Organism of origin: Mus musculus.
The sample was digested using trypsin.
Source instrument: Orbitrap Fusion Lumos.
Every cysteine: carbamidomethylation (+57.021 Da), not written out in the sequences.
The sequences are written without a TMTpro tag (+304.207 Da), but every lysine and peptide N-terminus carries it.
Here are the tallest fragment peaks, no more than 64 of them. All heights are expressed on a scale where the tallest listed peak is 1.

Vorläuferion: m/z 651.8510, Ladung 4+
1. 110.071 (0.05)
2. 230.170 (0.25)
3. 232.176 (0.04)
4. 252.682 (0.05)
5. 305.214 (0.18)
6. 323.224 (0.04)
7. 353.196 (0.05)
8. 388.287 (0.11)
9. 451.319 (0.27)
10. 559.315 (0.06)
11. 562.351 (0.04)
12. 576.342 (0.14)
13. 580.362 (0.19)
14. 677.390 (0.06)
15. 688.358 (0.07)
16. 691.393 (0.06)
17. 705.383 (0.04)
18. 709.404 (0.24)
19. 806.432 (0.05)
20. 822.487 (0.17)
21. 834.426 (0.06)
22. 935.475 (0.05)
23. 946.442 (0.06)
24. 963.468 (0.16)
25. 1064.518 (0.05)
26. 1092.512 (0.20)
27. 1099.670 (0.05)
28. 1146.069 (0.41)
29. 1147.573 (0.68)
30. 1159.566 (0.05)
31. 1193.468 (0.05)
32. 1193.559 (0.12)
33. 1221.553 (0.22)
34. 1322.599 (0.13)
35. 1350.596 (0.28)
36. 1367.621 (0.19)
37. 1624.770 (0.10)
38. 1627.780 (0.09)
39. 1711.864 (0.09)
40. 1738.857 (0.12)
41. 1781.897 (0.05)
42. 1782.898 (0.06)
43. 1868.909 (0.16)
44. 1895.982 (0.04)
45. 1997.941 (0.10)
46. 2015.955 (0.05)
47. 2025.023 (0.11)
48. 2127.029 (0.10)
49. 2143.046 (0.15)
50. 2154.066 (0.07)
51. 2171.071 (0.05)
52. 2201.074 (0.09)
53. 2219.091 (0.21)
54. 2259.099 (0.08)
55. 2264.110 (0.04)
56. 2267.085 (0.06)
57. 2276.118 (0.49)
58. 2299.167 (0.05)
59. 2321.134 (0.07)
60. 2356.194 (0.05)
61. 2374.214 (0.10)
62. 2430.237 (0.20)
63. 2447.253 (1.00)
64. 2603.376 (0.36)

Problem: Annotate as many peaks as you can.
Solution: 305.214 (whole tag), 353.196 (b3++), 451.319 (y1), 559.315 (b2-NH3), 562.351 (y2-H2O), 576.342 (b2), 580.362 (y2), 677.390 (a3), 688.358 (b3-NH3), 691.393 (y3-H2O), 705.383 (b3), 709.404 (y3), 806.432 (a4), 822.487 (y4), 834.426 (b4), 935.475 (a5), 946.442 (b5-NH3), 963.468 (b5), 1064.518 (a6), 1092.512 (b6), 1193.559 (a7), 1221.553 (b7), 1322.599 (a8), 1350.596 (b8), 1782.898 (b9), 1895.982 (b10), 2025.023 (b11), 2127.029 (y12-NH3), 2154.066 (b12)

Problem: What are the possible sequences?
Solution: RDEEEEEEKLEEK
Probability: 0.99
Alternative assignments: none found

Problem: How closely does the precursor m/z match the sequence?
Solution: A theoretical m/z of 651.8510 puts the error at 0.0 ppm.

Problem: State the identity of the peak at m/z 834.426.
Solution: The ion b4 accounts for m/z 834.426: the first 4 residues (RDEE), charge 1+.

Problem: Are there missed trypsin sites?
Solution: Uncut after R1 and K9; total 2.